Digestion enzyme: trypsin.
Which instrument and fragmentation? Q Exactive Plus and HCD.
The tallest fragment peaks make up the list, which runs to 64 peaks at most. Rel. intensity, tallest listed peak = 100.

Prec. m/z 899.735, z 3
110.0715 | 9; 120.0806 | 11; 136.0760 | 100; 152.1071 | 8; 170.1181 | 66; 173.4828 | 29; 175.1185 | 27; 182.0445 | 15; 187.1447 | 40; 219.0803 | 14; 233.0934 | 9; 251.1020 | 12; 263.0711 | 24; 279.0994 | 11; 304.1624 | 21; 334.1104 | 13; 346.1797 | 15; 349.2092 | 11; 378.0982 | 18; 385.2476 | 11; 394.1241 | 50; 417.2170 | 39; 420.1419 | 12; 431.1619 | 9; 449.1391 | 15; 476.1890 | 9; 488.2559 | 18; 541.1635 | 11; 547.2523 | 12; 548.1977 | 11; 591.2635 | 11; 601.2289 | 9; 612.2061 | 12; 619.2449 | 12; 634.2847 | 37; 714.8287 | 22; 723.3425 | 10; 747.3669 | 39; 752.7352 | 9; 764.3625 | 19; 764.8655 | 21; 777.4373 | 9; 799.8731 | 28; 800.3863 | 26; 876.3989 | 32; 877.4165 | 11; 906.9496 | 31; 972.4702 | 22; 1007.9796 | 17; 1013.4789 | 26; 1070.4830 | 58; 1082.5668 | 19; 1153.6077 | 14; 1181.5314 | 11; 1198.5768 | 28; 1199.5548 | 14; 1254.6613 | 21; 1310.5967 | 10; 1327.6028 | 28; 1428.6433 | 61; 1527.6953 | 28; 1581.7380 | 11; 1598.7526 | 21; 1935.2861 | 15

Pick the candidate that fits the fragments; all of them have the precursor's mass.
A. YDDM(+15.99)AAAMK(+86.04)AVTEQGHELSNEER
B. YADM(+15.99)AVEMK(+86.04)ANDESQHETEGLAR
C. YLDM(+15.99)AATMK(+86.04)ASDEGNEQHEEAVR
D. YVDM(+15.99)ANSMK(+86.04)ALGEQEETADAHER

The answer is A.

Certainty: probable, 90%
What each peak is: {"110.0715": "immonium H", "136.0760": "immonium Y", "175.1185": "y1+", "219.0803": "M(+15.99)A internal", "251.1020": "a2+", "263.0711": "DM(+15.99) internal", "279.0994": "b2+", "304.1624": "y2+", "334.1104": "DM(+15.99)A internal", "346.1797": "MK(+86.04) internal", "378.0982": "DDM(+15.99) internal", "385.2476": "K(+86.04)AV internal", "394.1241": "b3+", "417.2170": "AMK(+86.04) internal", "449.1391": "DDM(+15.99)A internal", "488.2559": "AAMK(+86.04) internal", "541.1635": "b4+", "547.2523": "y4+", "591.2635": "y10-NH3++", "612.2061": "b5+", "634.2847": "y5+", "714.8287": "y12++", "747.3669": "y6+", "764.3625": "y13++", "764.8655": "y13++ M+1", "799.8731": "y14++", "876.3989": "y7+", "906.9496": "y15++", "972.4702": "y16++", "1007.9796": "y17++", "1013.4789": "y8+", "1070.4830": "y9+", "1181.5314": "y10-NH3+", "1327.6028": "y11+", "1428.6433": "y12+", "1527.6953": "y13+", "1581.7380": "y14-NH3+", "1598.7526": "y14+"}